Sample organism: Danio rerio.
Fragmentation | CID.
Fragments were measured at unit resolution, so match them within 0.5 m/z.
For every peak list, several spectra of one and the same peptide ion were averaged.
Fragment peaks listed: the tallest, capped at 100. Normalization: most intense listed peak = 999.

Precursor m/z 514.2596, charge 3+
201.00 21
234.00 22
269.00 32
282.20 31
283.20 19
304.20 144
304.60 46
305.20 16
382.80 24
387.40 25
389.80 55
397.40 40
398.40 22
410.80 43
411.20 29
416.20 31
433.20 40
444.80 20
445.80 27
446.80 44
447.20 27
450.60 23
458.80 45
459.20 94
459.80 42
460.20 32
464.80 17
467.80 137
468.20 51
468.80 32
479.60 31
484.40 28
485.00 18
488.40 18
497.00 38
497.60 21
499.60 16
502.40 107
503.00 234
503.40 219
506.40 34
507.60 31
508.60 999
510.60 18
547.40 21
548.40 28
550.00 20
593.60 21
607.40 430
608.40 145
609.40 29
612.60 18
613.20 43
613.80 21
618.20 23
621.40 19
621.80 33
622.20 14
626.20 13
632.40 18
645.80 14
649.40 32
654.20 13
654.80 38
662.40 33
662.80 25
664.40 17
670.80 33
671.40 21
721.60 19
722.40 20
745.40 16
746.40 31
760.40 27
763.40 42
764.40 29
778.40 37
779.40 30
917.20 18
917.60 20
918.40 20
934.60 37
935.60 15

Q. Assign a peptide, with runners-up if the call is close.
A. {"ISVSDFNGNPIYSK": 0.99}

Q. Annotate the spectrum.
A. 397.40 y3 +YSK | 607.40 y5 +PI | 304.20 y5²⁺ | 778.40 y7 +GN | 389.80 y7²⁺ | 387.40 b4 | 502.40 b5 +D | 649.40 b6 +F | 763.40 b7 +N | 934.60 b9 +GN | 467.80 b9²⁺ | 459.20 b9-H2O²⁺ or b9-NH3²⁺ | 508.60 precursor-H2O³⁺ | 608.40 y5 iso1 | 935.60 b9 iso1

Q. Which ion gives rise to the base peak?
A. The ion precursor-H2O³⁺ gives the peak at m/z 508.60; it corresponds to the whole peptide after loss of water.